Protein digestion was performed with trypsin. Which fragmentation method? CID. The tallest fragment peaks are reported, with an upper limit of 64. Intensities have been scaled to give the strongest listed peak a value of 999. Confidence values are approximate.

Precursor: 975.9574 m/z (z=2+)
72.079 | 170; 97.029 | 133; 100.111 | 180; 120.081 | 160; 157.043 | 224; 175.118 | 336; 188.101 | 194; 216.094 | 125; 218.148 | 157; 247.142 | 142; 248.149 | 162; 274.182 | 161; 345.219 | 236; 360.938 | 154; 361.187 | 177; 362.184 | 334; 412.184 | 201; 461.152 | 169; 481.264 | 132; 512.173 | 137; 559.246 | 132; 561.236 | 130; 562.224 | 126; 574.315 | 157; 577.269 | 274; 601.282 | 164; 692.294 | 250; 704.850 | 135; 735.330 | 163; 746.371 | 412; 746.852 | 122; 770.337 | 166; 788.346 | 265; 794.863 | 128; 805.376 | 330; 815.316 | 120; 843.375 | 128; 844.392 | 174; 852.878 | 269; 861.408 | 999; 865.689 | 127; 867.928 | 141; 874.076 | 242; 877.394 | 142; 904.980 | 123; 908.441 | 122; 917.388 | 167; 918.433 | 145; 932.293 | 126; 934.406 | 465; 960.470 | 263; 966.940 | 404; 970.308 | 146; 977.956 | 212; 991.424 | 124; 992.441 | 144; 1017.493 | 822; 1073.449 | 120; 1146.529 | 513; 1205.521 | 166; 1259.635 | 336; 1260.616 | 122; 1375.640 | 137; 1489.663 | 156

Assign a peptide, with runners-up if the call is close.
1. VFNTDDLEGVDGDTQAVR - 99%

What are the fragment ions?
y1 = 175.118 | y2 = 274.182 | y3 = 345.219 | y5 = 574.315 | y7 = 746.371 | y8 = 861.408 | y9 = 960.470 | y10 = 1017.493 | y11 = 1146.529 | y12 = 1259.635 | y14 = 1489.663 | y16 2+ = 852.878 | b2 = 247.142 | b3 = 361.187 | b5 = 577.269 | b6 = 692.294 | b7 = 805.376 | b8 = 934.406 | b9 = 991.424 | b11 = 1205.521 | y8-H2O = 843.375 | y8-NH3 = 844.392 | b5-H2O = 559.246 | b7-NH3 = 788.346 | b8-NH3 = 917.388 | b10-NH3 = 1073.449 | precursor-H2O 2+ = 966.940 | int. NT-CO = 188.101 | int. NT = 216.094 | immonium V = 72.079 | immonium F = 120.081

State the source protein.
Large ribosomal subunit protein eL32 (rpl32, I3R7P2), residues 181 to 198.

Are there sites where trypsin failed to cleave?
Zero missed sites.